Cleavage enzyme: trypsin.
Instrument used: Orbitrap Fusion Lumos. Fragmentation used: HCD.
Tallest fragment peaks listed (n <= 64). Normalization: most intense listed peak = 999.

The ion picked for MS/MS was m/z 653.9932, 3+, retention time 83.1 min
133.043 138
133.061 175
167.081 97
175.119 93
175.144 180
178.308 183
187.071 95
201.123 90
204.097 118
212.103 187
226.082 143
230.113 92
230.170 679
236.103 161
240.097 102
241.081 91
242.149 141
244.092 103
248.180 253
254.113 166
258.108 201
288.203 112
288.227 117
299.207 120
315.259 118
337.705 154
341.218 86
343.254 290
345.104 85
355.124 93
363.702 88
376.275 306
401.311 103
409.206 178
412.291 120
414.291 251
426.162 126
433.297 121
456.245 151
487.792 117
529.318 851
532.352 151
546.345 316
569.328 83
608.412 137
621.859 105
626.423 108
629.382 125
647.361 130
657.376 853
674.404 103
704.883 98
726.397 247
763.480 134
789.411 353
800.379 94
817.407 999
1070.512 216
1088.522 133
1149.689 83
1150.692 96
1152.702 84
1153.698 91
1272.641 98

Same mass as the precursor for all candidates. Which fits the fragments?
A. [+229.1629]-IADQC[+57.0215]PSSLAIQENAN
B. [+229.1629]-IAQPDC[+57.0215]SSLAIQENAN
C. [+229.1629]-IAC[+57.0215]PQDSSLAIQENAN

Chosen: A ([+229.1629]-IADQC[+57.0215]PSSLAIQENAN). The b and y ions that match come to 9 for A, 6 for B and 6 for C.

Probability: 99%
Ion assignments: imm. C(cam) at 133.043; y1 at 133.061; y2-NH3 at 187.071; y2 at 204.097; cleaved tag at 230.170; a1 at 315.259; b1 at 343.254; b2 at 414.291; int(PSSLA) at 456.245; b3 at 529.318; int(PSSLAI) at 569.328; a4 at 629.382; b4 at 657.376; a5 at 789.411; b5-NH3 at 800.379; b5 at 817.407; b8-H2O at 1070.512; b8 at 1088.522; b10 at 1272.641